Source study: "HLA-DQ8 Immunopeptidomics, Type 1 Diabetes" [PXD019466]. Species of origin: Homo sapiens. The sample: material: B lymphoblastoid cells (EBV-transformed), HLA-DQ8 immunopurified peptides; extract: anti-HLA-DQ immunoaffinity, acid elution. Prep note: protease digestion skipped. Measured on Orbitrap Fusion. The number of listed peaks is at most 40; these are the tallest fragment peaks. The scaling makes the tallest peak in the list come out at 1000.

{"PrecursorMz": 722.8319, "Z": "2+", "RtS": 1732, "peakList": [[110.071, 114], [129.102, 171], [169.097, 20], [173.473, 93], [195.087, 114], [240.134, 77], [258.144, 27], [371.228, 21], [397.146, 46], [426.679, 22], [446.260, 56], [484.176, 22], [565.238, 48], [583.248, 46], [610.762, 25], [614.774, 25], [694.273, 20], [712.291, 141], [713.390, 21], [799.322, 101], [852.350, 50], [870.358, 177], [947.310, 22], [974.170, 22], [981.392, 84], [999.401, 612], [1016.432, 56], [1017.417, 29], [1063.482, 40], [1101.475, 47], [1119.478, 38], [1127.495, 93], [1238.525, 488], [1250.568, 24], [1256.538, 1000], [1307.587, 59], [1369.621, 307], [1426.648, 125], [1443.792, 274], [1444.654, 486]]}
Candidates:
- HGSDSVESAEKEIG (confidence 99%)
Modified residues: none
Elemental formula: C58H93N17O26
Backbone bonds with an ion: 12 of 13
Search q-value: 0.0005
Taxon: Homo sapiens
Residues the ladder does not order: S3-D4
Fragment matches: 110.071 is immonium H; 195.087 is b2; 240.134 is int. EK-H2O; 258.144 is int. EK; 371.228 is int. KEI; 397.146 is b4; 426.679 is b9-H2O^2; 446.260 is y4; 484.176 is b5; 565.238 is b6-H2O; 583.248 is b6; 694.273 is b7-H2O; 712.291 is b7; 799.322 is b8; 852.350 is b9-H2O; 870.358 is b9; 981.392 is b10-H2O; 999.401 is b10; 1127.495 is b11; 1238.525 is b12-H2O; 1250.568 is y12; 1256.538 is b12; 1307.587 is y13; 1369.621 is b13; 1444.654 is prec